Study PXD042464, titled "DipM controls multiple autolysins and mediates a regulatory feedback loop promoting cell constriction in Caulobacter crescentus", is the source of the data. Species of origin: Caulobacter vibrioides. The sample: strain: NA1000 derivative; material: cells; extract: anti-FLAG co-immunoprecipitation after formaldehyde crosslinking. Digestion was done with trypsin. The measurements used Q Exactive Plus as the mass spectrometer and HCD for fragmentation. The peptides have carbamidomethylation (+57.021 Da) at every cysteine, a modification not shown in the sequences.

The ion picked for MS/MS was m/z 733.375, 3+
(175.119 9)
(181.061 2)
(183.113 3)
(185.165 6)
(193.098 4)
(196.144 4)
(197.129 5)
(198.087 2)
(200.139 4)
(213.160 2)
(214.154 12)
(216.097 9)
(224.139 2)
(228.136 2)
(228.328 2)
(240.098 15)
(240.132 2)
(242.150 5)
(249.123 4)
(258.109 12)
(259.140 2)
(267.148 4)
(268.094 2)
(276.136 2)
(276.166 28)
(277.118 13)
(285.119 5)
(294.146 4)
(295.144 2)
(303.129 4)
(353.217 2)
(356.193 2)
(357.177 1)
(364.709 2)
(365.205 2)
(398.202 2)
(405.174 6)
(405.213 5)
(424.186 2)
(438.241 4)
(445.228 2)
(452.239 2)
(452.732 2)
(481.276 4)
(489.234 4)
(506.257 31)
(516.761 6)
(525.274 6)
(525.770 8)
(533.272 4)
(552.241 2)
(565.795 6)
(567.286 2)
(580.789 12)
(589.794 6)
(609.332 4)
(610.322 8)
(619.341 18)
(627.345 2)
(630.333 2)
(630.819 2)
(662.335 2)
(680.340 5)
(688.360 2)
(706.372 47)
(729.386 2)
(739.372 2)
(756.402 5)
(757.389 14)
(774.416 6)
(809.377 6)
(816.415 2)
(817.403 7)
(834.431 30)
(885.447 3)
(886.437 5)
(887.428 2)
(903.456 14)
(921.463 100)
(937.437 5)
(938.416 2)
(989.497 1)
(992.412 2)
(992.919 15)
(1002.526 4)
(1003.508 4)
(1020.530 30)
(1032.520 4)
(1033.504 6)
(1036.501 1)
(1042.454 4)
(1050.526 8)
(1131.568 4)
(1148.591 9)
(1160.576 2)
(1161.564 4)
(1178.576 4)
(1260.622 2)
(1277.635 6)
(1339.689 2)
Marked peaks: y1 (175.119), y2 (276.166), y3 (405.213), y4 (506.257), y5 (619.341), y6 (706.372), y7 (834.431), y8 (921.463), y9 (1020.530), y10 (1148.591), b2 (242.150), b5 (627.345), b6 (774.416), b8 (1050.526), b8++ (525.770), b9 (1178.576), b9++ (589.794), y2-NH3 (259.140), y4-NH3 (489.234), y6-H2O (688.360), y7-H2O (816.415), y7-NH3 (817.403), y9-H2O (1002.526), y9-NH3 (1003.508), y10-NH3 (1131.568), y10-H2O++ (565.795), b2-H2O (224.139), b3-NH3 (353.217), b4-NH3 (481.276), b5-H2O (609.332), b5-NH3 (610.322), b6-H2O (756.402), b6-NH3 (757.389), b7-H2O++ (452.239), b7-NH3++ (452.732), b8-H2O (1032.520), b8-NH3 (1033.504), b8-H2O++ (516.761), b9-H2O (1160.576), b9-NH3 (1161.564), b9-H2O++ (580.789), b10-NH3 (1260.622), b10-NH3++ (630.819), a2 (214.154), int(SQ-H2O) (198.087), int(QV-CO) (200.139), int(SQ) (216.097), int(QV) (228.136), int(QE-H2O) (240.098), int(EF-CO) (249.123), int(QE) (258.109), int(FF-CO) (267.148), int(EF) (277.118), int(SQS-H2O) (285.119), int(FF) (295.144), int(SQS) (303.129), int(EQV) (357.177), int(QEF) (405.174), int(EFF) (424.186), int(ITET) (445.228), int(KQEF) (533.272), int(QEFF) (552.241)
Proposed peptide: QIKQEFFEQVSQSITETR 70%; or QIKQEFEFQVSQSITETR 30%